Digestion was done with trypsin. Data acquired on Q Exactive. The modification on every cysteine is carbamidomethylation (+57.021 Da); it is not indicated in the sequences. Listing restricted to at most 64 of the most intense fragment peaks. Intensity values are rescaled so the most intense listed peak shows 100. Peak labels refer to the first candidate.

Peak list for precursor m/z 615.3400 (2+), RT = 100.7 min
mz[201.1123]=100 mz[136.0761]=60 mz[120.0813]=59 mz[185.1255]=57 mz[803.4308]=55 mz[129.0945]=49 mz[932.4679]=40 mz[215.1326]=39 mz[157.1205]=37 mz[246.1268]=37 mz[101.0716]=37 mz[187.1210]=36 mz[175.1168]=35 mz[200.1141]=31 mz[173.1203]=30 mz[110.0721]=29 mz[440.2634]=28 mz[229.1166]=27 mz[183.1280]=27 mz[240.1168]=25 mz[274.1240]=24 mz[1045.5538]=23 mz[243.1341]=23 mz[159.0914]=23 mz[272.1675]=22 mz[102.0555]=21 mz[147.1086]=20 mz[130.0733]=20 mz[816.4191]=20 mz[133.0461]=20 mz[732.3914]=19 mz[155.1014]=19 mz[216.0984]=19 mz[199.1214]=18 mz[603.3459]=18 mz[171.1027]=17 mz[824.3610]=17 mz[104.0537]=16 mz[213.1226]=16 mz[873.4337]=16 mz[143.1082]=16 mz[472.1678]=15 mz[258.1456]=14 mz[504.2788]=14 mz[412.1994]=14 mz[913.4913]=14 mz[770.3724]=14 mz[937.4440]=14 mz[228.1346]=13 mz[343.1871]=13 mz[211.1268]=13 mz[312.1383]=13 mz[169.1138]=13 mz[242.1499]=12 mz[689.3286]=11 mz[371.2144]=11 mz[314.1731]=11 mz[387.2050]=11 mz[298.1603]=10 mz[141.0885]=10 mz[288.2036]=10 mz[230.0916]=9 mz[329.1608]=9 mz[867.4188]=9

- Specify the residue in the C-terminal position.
  It is arginine (R).

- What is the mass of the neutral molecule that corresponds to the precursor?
  Taking the proton mass 1.00728 off the m/z and then multiplying by 2 gives 1228.665 Da.

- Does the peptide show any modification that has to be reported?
  No modifications to list.

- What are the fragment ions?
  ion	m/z
y1 +R	175.1168
y2 +L	288.2036
y4 +SE	504.2788
y5 +V	603.3459
y6 +E	732.3914
y7 +A	803.4308
y8 +E	932.4679
y9 +L	1045.5538
b2 +LA	185.1255
imm. E	102.0555

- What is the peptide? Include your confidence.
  {"LALEAEVSELR": "very high, 99%"}

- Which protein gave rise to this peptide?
  Myosin-14 (MYH14, Q7Z406), residues 1244 to 1254.

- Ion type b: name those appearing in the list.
  b2.

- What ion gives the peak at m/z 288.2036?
  m/z 288.2036 is due to y2, that is, the last 2 residues (LR), charge 1+.